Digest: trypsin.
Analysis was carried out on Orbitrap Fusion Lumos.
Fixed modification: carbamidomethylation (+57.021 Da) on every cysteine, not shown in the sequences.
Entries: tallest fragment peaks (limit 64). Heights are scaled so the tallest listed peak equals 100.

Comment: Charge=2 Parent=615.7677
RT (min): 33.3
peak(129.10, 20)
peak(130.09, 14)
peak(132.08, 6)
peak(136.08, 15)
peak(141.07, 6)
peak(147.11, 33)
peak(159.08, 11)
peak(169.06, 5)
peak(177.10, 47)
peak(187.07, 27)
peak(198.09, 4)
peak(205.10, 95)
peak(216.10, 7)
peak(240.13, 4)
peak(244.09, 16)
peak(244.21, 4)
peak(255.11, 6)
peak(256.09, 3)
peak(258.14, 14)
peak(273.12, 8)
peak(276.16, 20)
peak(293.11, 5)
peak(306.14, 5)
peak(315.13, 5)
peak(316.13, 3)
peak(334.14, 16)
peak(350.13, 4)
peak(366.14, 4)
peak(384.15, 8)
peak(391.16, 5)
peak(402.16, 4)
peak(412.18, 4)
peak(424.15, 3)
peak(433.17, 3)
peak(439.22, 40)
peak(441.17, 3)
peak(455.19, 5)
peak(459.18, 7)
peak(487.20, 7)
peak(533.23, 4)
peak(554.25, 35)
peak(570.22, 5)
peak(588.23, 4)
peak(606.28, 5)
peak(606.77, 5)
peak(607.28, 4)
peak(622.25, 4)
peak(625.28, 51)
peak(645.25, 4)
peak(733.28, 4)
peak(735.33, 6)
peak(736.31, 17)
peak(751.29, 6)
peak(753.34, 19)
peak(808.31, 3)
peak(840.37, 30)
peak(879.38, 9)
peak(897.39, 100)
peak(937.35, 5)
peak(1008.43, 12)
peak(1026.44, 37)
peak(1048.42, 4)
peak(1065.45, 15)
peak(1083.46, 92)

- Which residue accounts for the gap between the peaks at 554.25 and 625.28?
  Here the gap is 71.03, a match for alanine (A) with its residue mass of 71.04.

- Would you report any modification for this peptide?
  Modifications to report: none.

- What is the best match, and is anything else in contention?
  FGEGSQADYEK, very high, 99%

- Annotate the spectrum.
  147.11 y1
276.16 y2
439.22 y3
554.25 y4
625.28 y5
753.34 y6
840.37 y7
897.39 y8
1026.44 y9
1083.46 y10
205.10 b2
334.14 b3
391.16 b4
129.10 y1-18
130.09 y1-17
258.14 y2-18
607.28 y5-18
735.33 y6-18
736.31 y6-17
412.18 y7-17(2+)
879.38 y8-18
1008.43 y9-18
1065.45 y10-18
533.23 y10-18(2+)
316.13 b3-18
177.10 a2
306.14 a3
606.77 precursor-18(2+)
159.08 internal-GE-28
169.06 internal-GE-18
187.07 internal-GE
198.09 internal-SQ-18
216.10 internal-SQ
244.09 internal-GEG
255.11 internal-GSQ-18
273.12 internal-GSQ
293.11 internal-YE
315.13 internal-QAD
350.13 internal-ADY
402.16 internal-EGSQ
136.08 imm. Y

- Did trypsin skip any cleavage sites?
  The peptide contains none.

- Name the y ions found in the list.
  y1, y2, y3, y4, y5, y6, y7, y8, y9 and y10.

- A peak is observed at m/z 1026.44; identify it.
  It is y9 at m/z 1026.44: the last 9 residues (EGSQADYEK), charge 1+.

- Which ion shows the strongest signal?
  m/z 897.39: y8, the last 8 residues (GSQADYEK), charge 1+.